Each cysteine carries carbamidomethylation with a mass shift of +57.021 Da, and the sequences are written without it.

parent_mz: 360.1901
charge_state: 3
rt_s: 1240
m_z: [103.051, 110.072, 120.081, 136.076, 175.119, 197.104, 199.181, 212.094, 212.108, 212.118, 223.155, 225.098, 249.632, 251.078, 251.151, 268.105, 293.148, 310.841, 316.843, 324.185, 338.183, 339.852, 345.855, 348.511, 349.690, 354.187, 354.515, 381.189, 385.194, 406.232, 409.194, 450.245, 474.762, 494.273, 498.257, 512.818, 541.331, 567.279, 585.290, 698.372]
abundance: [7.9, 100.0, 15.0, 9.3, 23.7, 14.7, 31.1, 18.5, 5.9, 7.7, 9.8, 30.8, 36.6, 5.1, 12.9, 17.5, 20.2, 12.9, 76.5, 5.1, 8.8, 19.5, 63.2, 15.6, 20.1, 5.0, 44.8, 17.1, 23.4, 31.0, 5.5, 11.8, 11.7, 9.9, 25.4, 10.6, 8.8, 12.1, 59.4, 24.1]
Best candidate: [Carbamyl]-SHLISHWR
Confidence: almost certain, 99%
Mods: carbamylation on the N-terminus
Formula: C48H71N17O12
Calculated mass: 1077.5468 Da
Error: +1.5 ppm
Share of listed intensity explained: 70%
Precursor neutral mass: 1077.548 Da
Fragment ions: H immonium 110.072, y7(3+) 316.843, y4 585.290, precursor-17(3+) 354.515, y3(2+) 249.632, y6(2+) 406.232, internal-SH 225.098, y3 498.257, y5 698.372, y1 175.119, y4(2+) 293.148, y5(2+) 349.690, b2 268.105, b3 381.189, internal-SH-28 197.104, internal-HL 251.151, y4-18 567.279, y7(2+) 474.762, b4 494.273, internal-HL-28 223.155, internal-ISH 338.183, a1 103.051, precursor-18(3+) 354.187

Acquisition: The sample was taken from Homo sapiens. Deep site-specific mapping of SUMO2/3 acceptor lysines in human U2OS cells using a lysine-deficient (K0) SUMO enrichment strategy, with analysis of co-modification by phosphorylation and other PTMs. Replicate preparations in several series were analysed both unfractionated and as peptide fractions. U2OS cells expressing lysine-deficient tagged SUMO; SUMO conjugates purified, digested, SUMO-modified peptides enriched and analysed unfractionated and in fractions by nanoLC-MS/MS on a Q Exactive HF. Spectra were acquired by HCD fragmentation.